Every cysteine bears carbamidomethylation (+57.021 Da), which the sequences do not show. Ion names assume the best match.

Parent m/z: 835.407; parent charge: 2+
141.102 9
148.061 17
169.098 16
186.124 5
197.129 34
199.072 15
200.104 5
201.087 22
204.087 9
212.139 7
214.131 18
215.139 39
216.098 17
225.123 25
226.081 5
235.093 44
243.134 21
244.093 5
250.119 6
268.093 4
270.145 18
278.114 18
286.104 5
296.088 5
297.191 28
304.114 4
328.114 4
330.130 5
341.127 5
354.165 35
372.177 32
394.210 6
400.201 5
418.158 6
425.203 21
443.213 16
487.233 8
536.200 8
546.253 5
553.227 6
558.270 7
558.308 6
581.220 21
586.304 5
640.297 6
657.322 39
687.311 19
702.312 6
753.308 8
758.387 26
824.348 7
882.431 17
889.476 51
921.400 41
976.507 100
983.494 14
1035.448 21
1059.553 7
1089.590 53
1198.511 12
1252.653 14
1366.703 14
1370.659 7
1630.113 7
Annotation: 889.48 y8 | 976.51 y9 +S | 1089.59 y10 +I | 1252.65 y11 +Y | 1366.70 y12 +N | 304.11 b3 +SSE | 418.16 b4 +N | 581.22 b5 +Y | 216.10 y2-H2O | 286.10 b3-H2O | 553.23 a5
Best hit: SSENYISPRTLTSQS
Certainty: highly likely, 90%
Modified residues: none; Elemental formula: C69H112N20O28; Theoretical neutral mass: 1668.7955 Da; Share of listed intensity explained: 27%; Bonds covered: 5 of 14; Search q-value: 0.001; Source protein: E3 ubiquitin-protein ligase MARCHF7 (Marchf7, Q9WV66); Organism: Mus musculus; Measured neutral mass: 1668.799 Da

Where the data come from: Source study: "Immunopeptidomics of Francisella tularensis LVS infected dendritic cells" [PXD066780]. There was no protease digestion in this experiment. Instrument | Q Exactive.